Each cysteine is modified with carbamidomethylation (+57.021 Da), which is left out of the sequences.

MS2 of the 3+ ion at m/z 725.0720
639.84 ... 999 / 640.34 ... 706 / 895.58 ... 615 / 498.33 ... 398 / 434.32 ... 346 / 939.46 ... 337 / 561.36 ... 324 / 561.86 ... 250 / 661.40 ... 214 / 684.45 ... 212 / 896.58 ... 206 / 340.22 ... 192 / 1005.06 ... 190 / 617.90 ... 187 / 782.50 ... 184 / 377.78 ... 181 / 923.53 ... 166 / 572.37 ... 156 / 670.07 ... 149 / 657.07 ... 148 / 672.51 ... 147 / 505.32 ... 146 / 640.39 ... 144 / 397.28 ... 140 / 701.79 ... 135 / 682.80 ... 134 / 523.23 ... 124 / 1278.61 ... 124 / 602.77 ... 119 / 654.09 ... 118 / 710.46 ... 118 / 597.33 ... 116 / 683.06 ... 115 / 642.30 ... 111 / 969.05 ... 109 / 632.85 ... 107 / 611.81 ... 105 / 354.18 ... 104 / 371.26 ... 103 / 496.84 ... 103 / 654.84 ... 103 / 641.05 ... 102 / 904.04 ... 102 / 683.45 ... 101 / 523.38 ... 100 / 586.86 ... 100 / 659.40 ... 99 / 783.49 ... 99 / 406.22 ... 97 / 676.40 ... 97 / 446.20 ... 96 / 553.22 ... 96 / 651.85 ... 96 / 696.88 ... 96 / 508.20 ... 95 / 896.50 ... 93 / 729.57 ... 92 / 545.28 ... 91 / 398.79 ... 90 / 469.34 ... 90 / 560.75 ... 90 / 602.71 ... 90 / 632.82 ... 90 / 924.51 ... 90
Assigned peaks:
434.32: b(5)-H2O
496.84: y(10)++
505.32: b(6)-H2O
523.23: b(6)
639.84: b(15)++ or y(14)++
782.50: y(8)
783.49: y(8) iso1
895.58: y(9) or b(10)
1278.61: y(14) or b(15)
Proposed peptide: PLAVAAVMAAAAGSPLSLRPAPAA (unlikely, 25%) / REFSDFIRVQLISGPPAKL (unlikely, 20%) / none of these (possible, 55%)
The evidence is split between these peptides.
Precursor neutral mass: 2172.194 Da

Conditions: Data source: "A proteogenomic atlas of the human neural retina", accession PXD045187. Taxon: Homo sapiens. Experimental condition: material: neural retina; clinical group: healthy (no visual impairment). Digest: chymotrypsin. MS instrument: timsTOF Pro 2. MS2 resolution: low (0.5 m/z tolerance).